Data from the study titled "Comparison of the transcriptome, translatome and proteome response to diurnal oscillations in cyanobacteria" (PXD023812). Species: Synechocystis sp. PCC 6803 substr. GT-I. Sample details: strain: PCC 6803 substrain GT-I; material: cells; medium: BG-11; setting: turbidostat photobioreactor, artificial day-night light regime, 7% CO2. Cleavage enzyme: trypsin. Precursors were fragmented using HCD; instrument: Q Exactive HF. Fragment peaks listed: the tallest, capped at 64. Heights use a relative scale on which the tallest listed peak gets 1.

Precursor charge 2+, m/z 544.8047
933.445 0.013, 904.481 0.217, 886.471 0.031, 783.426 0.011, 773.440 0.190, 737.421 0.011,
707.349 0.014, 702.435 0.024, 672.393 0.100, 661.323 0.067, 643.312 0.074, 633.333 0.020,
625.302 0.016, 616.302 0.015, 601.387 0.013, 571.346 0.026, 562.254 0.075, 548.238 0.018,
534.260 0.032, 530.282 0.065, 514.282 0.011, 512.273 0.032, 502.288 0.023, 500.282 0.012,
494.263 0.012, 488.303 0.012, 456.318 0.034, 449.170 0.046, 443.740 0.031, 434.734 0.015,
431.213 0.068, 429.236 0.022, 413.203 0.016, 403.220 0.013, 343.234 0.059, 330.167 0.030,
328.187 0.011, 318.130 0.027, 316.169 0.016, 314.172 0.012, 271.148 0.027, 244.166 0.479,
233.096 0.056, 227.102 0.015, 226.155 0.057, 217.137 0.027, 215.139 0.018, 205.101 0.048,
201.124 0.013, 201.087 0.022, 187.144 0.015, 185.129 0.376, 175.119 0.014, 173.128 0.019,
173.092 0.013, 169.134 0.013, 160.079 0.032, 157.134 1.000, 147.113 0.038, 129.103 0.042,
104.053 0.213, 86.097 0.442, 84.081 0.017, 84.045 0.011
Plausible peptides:
* AIMTTDLVPK 99%
Modifications: none
Calculated mass: 1087.5947 Da
Matched intensity: 81%
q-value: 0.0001
Matched peaks:
m/z 84.081: imm(K-NH3)
m/z 86.097: imm(L/I)
m/z 104.053: imm(M)
m/z 129.103: y1-H2O+
m/z 147.113: y1+
m/z 157.134: a2+
m/z 185.129: b2+
m/z 205.101: MT-CO internal
m/z 226.155: y2-H2O+
m/z 233.096: MT internal
m/z 244.166: y2+
m/z 316.169: b3+
m/z 318.130: TTD internal
m/z 328.187: y6-NH3++
m/z 330.167: TDL internal
m/z 343.234: y3+
m/z 429.236: TDLV internal
m/z 431.213: TTDL internal
m/z 443.740: y8-H2O++
m/z 449.170: MTTD internal
m/z 456.318: y4+
m/z 500.282: y9-H2O++
m/z 571.346: y5+
m/z 672.393: y6+
m/z 773.440: y7+
m/z 886.471: y8-H2O+
m/z 904.481: y8+